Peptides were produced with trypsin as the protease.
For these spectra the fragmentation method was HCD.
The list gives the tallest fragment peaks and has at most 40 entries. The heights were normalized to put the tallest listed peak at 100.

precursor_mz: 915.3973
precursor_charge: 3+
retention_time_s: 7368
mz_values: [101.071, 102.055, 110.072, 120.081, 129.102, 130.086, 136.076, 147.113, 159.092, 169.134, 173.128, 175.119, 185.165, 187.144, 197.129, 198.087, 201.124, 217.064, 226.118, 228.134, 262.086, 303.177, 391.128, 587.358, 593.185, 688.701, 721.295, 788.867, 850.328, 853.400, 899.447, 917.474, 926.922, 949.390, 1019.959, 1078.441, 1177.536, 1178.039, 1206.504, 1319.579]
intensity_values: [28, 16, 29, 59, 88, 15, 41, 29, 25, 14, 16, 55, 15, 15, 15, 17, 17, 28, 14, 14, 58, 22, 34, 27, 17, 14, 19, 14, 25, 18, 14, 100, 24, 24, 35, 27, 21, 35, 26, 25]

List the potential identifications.
M(ox)NESDIWFEEKLQEVEC(cam)EEQR (0.99)

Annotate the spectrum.
120.081 imm F, 262.086 b_2, 175.119 y_1, 1019.959 y_15++, 1178.039 y_18++ isotope, 391.128 b_3, 101.071 imm Q, 1078.441 y_8, 1206.504 y_9, 159.092 imm W, 1319.579 y_10, 850.328 y_6, 949.390 y_7, 926.922 y_14++, 303.177 y_2, 1177.536 y_18++, 721.295 y_5, 853.400 y_13++, 593.185 b_5, 198.087 b_2-CH4SO, 102.055 imm E, 788.867 y_12++

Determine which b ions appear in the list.
b2, b3 and b5.

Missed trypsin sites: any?
1, C-terminal to K11.

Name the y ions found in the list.
y1, y2, y5, y6, y7, y8, y9, y10, y12, y13, y14, y15 and y18.

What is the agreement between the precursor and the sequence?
-1.5 ppm, based on a calculated m/z of 915.3987.